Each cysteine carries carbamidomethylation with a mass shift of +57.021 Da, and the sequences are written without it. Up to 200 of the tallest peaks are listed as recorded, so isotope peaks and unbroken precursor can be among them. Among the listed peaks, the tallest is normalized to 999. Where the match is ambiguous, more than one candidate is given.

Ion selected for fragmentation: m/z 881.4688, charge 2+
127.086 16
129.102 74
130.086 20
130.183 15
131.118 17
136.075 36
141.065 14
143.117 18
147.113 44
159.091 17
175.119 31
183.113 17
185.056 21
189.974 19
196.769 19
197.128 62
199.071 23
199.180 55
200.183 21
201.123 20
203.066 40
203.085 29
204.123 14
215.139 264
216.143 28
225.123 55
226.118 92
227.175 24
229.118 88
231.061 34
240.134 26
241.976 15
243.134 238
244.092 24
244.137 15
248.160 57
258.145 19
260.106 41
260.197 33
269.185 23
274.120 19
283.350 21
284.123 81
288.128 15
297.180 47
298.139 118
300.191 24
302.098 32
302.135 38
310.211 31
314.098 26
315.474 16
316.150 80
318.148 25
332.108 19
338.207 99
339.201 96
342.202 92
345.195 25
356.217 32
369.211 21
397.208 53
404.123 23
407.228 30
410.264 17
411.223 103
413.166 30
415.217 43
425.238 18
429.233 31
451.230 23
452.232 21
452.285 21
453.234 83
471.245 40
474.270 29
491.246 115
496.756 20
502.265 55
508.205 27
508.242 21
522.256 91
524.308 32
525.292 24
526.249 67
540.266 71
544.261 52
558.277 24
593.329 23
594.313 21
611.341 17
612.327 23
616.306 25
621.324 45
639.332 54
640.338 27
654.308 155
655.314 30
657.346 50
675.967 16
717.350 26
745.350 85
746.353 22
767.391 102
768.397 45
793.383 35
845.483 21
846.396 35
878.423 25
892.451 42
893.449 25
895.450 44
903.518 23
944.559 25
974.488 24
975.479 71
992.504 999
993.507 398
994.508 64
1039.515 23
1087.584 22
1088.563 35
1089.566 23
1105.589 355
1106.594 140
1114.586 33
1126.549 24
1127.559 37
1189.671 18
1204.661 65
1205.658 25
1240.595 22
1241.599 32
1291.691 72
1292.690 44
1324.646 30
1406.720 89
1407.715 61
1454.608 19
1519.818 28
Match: ELLDSVLPQLYNETK
Probability correct: 99%
Mods: none; Intensity explained: 73%; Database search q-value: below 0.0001; Protein match: TATA-binding protein interacting (TIP20) domain-containing protein (cand1, A0A8C4HJM0); Protein positions: 1069-1083; Organism: Dicentrarchus labrax; Measured neutral mass: 1760.923 Da; Stretches of unproven order: E1-L2, N12-E13
Ion assignments: y1 147.113, y2 248.160, y4 491.246, y5 654.308, y6 767.391, y7 895.450, y8 992.504, y8 2+ 496.756, y9 1105.589, y10 1204.661, y11 1291.691, y12 1406.720, b2 243.134, b3 356.217, b4 471.245, b5 558.277, b6 657.346, y1-H2O 129.102, y1-NH3 130.086, y7-NH3 878.423, y8-H2O 974.488, y8-NH3 975.479, y9-H2O 1087.584, y9-NH3 1088.563, y10-NH3 2+ 594.313, b2-H2O 225.123, b3-H2O 338.207, b4-H2O 453.234, b5-H2O 540.266, b6-H2O 639.332, a2 215.139, internal DS-H2O 185.056, internal LL-CO 199.180, internal LD-CO 201.123, internal DS 203.066, internal PQ 226.118, internal LL 227.175, internal LD 229.118, internal NE 244.092, internal DSV-H2O 284.123, internal LDS-H2O 298.139, internal SVL 300.191, internal DSV 302.135, internal VLP 310.211, internal LDS 316.150, internal LPQ 339.201, internal LLD 342.202, internal LDSV 415.217, internal LLDS 429.233, internal LPQL 452.285, internal PQLY 502.265, internal YNET 508.205, internal PQLYN 616.306, internal PQLYNE 745.350, immonium Y 136.075, a2 isotope 216.143, b2 isotope 244.137, b6-H2O isotope 640.338, y5 isotope 655.314, internal PQLYNE isotope 746.353, y6 isotope 768.397, y8 isotope 993.507, y8 2nd isotope 994.508, y9-NH3 isotope 1089.566, y9 isotope 1106.594, y10 isotope 1205.658, y11 isotope 1292.690, y12 isotope 1407.715

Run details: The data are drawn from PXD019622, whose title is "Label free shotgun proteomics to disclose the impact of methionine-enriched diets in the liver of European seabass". Biological source: Dicentrarchus labrax. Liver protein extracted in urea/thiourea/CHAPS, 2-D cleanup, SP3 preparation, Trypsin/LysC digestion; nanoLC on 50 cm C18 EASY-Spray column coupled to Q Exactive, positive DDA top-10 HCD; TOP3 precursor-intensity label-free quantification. Sample conditions: material: liver; time: 85 days of feeding. Protein digestion was performed with trypsin. MS/MS acquired on Q Exactive.